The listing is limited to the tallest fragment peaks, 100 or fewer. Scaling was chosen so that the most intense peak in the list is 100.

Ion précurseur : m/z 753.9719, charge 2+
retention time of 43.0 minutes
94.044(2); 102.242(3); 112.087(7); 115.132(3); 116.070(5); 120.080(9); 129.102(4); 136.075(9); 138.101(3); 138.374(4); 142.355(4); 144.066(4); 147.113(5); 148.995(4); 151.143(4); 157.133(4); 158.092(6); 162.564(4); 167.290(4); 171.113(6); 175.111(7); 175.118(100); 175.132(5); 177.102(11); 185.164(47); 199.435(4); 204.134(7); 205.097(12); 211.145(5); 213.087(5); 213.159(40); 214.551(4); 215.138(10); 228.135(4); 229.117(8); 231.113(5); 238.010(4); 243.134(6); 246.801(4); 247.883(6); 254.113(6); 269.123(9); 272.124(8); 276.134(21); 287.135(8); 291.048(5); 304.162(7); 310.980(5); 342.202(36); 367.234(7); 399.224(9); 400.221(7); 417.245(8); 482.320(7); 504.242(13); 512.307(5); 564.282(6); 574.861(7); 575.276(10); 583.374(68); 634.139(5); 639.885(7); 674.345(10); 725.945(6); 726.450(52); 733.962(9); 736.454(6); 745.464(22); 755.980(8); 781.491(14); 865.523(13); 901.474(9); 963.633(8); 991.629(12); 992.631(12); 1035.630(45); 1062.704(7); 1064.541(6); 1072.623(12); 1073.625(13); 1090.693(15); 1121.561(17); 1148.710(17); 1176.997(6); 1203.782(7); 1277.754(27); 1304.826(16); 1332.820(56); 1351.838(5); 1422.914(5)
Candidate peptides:
* LVELGLRPIVLER (0.99)
Formula: C69H123N19O18 | Share of listed intensity explained: 66% | Bond coverage: 8 of 12 | Residues the ladder does not order: L1-V2, L4-G5, L6-R7, P8-I9
Assigned peaks:
| m/z | ion |
|---|---|
| 112.087 | imm(R-NH3) |
| 158.092 | y1-NH3 |
| 171.113 | LG internal |
| 175.118 | y1 |
| 185.164 | a2 |
| 211.145 | PI internal |
| 213.159 | b2 |
| 215.138 | EL-CO internal |
| 229.117 | VE internal |
| 243.134 | EL internal |
| 287.135 | y2-NH3 |
| 304.162 | y2 |
| 342.202 | b3 |
| 399.224 | VELG internal |
| 400.221 | y3-NH3 |
| 417.245 | y3 |
| 512.307 | b5 |
| 574.861 | y10-NH3 2+ |
| 583.374 | y10 2+ |
| 726.450 | y6 |
| 745.464 | parent-NH3 2+ |
| 781.491 | b7 |
| 865.523 | y7-NH3 |
| 963.633 | a9 |
| 991.629 | b9 |
| 992.631 | b9 isotope |
| 1035.630 | y9-NH3 |
| 1062.704 | a10 |
| 1090.693 | b10 |
| 1148.710 | y10-NH3 |
| 1203.782 | b11 |
| 1277.754 | y11-NH3 |
| 1304.826 | a12 |
| 1332.820 | b12 |

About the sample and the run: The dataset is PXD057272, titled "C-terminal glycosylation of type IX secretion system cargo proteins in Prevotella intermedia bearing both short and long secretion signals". The sample material stems from Prevotella intermedia ATCC 25611 = DSM 20706. Recorded for this sample: strain: ATCC 25611; medium: brain-heart infusion and tryptic soy broth with hemin, vitamin K and cysteine; time: 24 h growth. The protein sample was treated with trypsin for digestion. Tandem mass spectra were obtained on Orbitrap Fusion Lumos.